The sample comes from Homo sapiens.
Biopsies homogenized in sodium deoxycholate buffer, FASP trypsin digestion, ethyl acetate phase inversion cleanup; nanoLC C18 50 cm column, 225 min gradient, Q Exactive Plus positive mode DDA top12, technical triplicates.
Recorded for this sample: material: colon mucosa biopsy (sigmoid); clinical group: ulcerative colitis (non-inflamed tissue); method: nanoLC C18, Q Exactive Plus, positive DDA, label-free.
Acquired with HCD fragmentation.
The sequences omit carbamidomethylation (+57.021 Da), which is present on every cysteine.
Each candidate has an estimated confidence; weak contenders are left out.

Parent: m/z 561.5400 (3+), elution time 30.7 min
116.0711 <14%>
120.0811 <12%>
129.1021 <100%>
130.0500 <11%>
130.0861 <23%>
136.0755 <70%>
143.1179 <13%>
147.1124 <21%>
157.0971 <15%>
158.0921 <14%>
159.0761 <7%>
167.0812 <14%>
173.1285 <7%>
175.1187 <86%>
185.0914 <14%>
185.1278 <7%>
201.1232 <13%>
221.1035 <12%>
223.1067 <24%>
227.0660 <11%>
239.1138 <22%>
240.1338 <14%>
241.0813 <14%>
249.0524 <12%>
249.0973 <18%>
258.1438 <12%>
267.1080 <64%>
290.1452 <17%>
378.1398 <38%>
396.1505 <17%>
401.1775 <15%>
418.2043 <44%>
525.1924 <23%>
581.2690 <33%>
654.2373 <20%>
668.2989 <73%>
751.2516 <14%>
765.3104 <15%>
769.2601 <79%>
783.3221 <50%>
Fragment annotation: 175.1187 (y1), 290.1452 (y2), 418.2043 (y3), 581.2690 (y4), 668.2989 (y5), 783.3221 (y6), 267.1080 (b2), 396.1505 (b3), 525.1924 (b4), 654.2373 (b5), 769.2601 (b6), 158.0921 (y1-NH3), 401.1775 (y3-NH3), 765.3104 (y6-H2O), 249.0973 (b2-H2O), 378.1398 (b3-H2O), 751.2516 (b6-H2O), 239.1138 (a2), 136.0755 (imm(Y))
ID: HEEEEDMDSYQDR, high
Molecular formula: C66H95N19O31S; Calculated monoisotopic mass: 1681.6162 Da; Precursor mass error: -10.7 ppm; Intensity explained: 66%; Organism: Homo sapiens; Neutral mass: 1681.598 Da